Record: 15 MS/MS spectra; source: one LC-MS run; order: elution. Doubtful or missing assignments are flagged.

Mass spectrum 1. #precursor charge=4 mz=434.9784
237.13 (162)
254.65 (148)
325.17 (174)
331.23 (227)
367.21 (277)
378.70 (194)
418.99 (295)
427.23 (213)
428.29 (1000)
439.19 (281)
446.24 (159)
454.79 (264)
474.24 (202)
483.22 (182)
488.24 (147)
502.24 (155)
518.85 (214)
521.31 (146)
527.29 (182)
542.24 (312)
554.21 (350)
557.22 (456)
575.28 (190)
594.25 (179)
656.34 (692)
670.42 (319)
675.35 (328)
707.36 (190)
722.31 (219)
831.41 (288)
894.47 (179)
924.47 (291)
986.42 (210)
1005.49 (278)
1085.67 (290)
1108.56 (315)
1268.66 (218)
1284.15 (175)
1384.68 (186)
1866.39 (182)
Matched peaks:
y4: 428.29
b5: 554.21
y12-CH4SO^2: 675.35
y6: 670.42
b4: 439.19
int KTH: 367.21
y3: 331.23
y12^2: 707.36
b2: 237.13
y8-NH3^2: 446.24
Candidate: HVSDDM(+15.99)KTHKNPALK (prob. 90%)

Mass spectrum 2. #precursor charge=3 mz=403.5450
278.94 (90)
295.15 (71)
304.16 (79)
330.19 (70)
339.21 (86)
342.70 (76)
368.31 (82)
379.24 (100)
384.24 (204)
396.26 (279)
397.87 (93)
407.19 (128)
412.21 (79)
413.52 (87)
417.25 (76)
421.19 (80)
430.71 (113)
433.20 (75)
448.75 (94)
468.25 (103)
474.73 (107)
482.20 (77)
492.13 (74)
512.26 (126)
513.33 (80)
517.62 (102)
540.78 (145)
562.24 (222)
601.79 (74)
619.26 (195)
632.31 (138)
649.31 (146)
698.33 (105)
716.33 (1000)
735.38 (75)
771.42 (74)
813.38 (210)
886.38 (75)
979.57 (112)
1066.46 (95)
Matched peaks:
y6: 716.33
b4: 396.26
y4: 562.24
y7: 813.38
y5: 619.26
y7^2: 407.19
y9^2: 512.26
p-NH3^3: 397.87
y2: 304.16
y3: 433.20
Candidate: GKPLPPGEEER (prob. 99%)

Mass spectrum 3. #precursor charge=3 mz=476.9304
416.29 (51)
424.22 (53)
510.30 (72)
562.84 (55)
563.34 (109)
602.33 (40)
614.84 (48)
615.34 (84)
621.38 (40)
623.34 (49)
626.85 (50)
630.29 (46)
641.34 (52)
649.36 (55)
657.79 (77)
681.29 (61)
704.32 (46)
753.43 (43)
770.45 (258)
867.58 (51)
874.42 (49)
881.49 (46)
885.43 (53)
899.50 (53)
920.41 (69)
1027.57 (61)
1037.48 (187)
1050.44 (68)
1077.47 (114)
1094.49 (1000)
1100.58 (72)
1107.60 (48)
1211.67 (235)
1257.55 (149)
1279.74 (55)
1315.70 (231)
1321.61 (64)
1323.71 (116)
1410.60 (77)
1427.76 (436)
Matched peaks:
y10-NH3: 1211.67
y11: 1315.70
y9: 1100.58
y11-H2O^2: 649.36
y10^2: 614.84
y5-H2O: 621.38
Candidate: LSKGEM(+15.99)KELLHK (prob. 90%)

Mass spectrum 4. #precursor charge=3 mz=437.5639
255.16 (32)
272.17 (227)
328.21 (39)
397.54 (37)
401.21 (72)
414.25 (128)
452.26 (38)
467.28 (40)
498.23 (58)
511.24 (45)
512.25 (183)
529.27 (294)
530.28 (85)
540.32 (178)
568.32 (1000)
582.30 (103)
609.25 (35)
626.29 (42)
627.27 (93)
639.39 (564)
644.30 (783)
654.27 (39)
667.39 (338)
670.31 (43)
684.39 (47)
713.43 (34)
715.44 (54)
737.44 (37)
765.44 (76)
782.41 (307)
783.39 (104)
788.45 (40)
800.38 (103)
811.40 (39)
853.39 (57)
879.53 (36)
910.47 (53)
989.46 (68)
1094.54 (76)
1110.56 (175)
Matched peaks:
b6: 568.32
y2: 272.17
a6: 540.32
y10: 1110.56
y3: 401.21
Candidate: SLRPGGDAREPR (prob. 40%) / DLPRSRQGEPR (prob. 5%) / something else (prob. 55%)

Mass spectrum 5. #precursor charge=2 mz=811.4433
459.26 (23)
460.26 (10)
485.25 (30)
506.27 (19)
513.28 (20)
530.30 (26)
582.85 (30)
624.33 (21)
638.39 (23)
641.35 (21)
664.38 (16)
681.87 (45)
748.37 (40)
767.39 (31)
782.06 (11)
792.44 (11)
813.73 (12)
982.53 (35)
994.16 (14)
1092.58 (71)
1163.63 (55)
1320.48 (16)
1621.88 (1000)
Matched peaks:
p: 1621.88
b10: 1092.58
b11: 1163.63
b4: 485.25
y5: 530.30
y4: 459.26
b5-NH3: 624.33
b5: 641.35
Candidate: FLSHRPGPTVAPQSK (prob. 90%)

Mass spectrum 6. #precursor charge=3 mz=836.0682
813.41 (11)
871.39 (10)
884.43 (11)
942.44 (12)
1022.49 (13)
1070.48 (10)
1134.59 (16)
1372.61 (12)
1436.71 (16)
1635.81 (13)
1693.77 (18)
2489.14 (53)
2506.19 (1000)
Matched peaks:
p: 2506.19
y16: 1693.77
b13: 1436.71
b10: 1134.59
b15: 1635.81
y9: 942.44
y13: 1372.61
b8: 884.43
b7: 813.41
y8: 871.39
y10: 1070.48
Candidate: RLLEGEDAHLSSQQASGQSYSSR (prob. 90%)

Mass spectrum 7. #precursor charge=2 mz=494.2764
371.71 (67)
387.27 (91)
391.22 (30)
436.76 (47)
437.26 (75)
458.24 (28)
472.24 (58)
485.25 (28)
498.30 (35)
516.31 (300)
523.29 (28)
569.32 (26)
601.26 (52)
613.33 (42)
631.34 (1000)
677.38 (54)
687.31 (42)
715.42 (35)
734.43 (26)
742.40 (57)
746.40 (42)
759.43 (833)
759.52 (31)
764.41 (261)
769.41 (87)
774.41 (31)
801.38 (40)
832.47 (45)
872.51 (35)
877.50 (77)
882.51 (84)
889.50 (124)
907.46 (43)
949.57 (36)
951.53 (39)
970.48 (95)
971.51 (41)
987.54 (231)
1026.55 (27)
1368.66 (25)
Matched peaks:
y5: 631.34
y6: 759.43
y4: 516.31
p: 987.54
y3: 387.27
y6-NH3^2: 371.71
b4: 472.24
y6-NH3: 742.40
y7^2: 436.76
y5-H2O: 613.33
y4-H2O: 498.30
y7: 872.51
Candidate: DLKDEIVR (prob. 99%)

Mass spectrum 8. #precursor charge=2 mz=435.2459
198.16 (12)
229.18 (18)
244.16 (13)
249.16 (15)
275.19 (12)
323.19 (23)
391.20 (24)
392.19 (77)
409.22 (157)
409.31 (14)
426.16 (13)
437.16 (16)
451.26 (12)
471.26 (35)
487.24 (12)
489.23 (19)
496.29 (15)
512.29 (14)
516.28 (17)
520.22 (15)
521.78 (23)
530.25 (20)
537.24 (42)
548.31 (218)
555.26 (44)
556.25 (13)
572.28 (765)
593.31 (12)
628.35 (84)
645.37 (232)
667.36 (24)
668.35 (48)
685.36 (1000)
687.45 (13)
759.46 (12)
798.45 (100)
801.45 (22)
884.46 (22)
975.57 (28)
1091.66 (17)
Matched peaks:
y5: 685.36
y4: 572.28
y3: 409.22
y6: 798.45
y3-NH3: 392.19
y5-NH3: 668.35
y4-NH3: 555.26
y3-H2O: 391.20
y5-H2O: 667.36
Candidate: ALLYFSR (prob. 99%)

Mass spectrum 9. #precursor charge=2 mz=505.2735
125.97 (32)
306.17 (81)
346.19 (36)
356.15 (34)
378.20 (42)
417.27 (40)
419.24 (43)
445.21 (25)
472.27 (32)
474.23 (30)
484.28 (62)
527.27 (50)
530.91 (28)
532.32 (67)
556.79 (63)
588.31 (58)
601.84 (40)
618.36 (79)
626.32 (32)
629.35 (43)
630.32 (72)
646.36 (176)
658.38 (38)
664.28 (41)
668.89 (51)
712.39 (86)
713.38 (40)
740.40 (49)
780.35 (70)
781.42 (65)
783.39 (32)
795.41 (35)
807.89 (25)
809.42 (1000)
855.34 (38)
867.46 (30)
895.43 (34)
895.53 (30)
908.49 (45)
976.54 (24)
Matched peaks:
y6: 809.42
y5: 646.36
y4: 532.32
y7: 908.49
y3: 419.24
Candidate: TVYNIFRP (prob. 99%)

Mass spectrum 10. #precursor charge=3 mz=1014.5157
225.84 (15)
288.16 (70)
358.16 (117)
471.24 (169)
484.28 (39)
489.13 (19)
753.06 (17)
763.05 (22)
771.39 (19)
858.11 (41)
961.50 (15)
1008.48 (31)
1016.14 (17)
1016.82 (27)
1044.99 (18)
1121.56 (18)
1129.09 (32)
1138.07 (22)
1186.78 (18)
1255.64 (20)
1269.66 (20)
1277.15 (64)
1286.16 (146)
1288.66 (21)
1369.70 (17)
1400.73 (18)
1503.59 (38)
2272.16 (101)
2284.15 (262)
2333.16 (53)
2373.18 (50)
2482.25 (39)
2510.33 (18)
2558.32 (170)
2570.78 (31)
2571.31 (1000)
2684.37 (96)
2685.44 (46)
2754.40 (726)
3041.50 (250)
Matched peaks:
y25: 2571.31
b26: 2754.40
b4: 471.24
y25^2: 1286.16
b3: 358.16
y22: 2272.16
y26: 2684.37
y3: 288.16
y25-H2O^2: 1277.15
b22: 2333.16
y5: 484.28
y11: 1121.56
Candidate: DEILPTTPISEQKGGKPEPPAM(+15.99)PQPVPTA (prob. 90%)

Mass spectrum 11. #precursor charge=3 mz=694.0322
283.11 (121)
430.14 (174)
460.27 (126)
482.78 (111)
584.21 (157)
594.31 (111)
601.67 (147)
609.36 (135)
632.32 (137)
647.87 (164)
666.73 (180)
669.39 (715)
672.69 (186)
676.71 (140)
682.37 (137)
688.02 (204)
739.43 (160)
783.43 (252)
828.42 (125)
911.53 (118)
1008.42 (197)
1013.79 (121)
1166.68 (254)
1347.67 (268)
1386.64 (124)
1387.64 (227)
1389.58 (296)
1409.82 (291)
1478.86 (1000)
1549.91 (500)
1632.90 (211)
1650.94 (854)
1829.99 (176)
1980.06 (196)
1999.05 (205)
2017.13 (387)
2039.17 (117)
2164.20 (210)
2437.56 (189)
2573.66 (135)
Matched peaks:
y14: 1478.86
y16: 1650.94
y6: 669.39
y15: 1549.91
y11: 1166.68
y7: 783.43
p-H2O^3: 688.02
b4: 430.14
y12^2: 647.87
b6-H2O: 584.21
y8: 911.53
Candidate: (-17.03)-QGNM(+15.99)TAALQAALKNPPINTK (prob. 90%)

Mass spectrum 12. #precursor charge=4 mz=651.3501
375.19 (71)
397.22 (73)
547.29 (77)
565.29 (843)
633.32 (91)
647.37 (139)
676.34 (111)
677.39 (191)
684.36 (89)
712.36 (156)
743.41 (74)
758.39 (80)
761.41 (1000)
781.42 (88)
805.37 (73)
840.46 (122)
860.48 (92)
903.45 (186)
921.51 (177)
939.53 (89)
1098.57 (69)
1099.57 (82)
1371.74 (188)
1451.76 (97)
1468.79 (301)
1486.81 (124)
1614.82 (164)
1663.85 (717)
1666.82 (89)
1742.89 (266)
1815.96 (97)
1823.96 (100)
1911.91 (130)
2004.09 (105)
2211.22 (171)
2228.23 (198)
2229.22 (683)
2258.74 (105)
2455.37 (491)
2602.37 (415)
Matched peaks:
y7: 761.41
y5: 565.29
y15: 1663.85
y21: 2229.22
p: 2602.37
b16: 1742.89
b9-H2O: 921.51
y21-H2O: 2211.22
b15: 1614.82
b7: 712.36
b8: 840.46
y18: 2004.09
b17-H2O: 1823.96
y8: 860.48
b9: 939.53
y5-H2O: 547.29
y7-H2O: 743.41
Candidate: FPEPGAIKVPEQGYTKVPVPGYTK (prob. 90%)

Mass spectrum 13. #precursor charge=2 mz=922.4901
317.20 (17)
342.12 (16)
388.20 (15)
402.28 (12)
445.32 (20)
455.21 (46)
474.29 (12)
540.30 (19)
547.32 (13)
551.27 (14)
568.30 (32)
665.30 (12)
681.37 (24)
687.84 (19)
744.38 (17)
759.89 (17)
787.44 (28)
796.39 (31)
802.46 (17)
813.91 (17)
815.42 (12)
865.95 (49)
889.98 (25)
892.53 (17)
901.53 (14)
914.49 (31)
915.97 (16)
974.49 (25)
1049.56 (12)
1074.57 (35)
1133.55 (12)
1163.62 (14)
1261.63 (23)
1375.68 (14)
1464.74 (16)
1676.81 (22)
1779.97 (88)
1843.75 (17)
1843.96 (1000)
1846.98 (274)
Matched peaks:
p: 1843.96
y15^2: 865.95
b4: 455.21
b5: 568.30
b7: 796.39
b6: 681.37
a5: 540.30
y13^2: 759.89
y7: 802.46
b14^2: 813.91
y8: 901.53
y10: 1163.62
Candidate: IPDEIIDM(+15.99)VKEEVVAK (prob. 90%)

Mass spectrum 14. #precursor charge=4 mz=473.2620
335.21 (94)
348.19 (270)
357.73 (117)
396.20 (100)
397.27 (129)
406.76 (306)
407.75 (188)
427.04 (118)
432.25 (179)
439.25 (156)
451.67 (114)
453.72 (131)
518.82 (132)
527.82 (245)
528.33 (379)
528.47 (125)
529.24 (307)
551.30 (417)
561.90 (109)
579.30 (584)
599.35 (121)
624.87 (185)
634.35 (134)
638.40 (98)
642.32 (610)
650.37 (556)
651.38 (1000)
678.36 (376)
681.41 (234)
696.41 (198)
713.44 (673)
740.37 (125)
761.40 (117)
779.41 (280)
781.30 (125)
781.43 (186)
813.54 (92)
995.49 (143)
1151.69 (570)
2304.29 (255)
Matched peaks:
y6: 713.44
b5: 642.32
y10: 1151.69
y4-NH3: 528.33
b4: 529.24
y7^2: 406.76
y9^2: 527.82
y12^2: 681.41
y6-NH3: 696.41
y11^2: 624.87
int PEIV: 439.25
y9-H2O^2: 518.82
y5-NH3: 599.35
Candidate: DYLHLPPEIVPATLRR (prob. 90%)

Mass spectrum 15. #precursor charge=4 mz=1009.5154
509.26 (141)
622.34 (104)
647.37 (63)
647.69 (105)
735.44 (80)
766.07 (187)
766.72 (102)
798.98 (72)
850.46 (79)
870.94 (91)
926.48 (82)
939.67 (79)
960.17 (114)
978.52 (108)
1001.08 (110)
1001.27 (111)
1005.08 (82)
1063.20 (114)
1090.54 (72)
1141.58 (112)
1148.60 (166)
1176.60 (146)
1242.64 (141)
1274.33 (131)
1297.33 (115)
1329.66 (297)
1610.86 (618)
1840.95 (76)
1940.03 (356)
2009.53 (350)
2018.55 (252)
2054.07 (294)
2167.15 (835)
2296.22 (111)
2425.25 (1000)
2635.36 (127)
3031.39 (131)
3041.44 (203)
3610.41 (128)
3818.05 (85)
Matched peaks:
b22: 2425.25
b20: 2167.15
b18: 1940.03
y11: 1329.66
b19: 2054.07
b21^3: 766.07
b21^2: 1148.60
y10: 1242.64
y4: 509.26
b24: 2635.36
y9: 1141.58
b21: 2296.22
y8: 978.52
y5: 622.34
b9-NH3: 926.48
y6: 735.44
y7: 850.46
b17: 1840.95
Candidate: RIPADTFAALKNPNAM(+15.99)LVNLEEPLASTYQDILYQAK (prob. 90%)

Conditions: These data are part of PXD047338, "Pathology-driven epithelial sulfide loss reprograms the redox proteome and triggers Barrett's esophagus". Biological source: Homo sapiens. Sample details: material: esophageal biopsy. Digest: trypsin. Analysis was carried out on timsTOF Pro 2.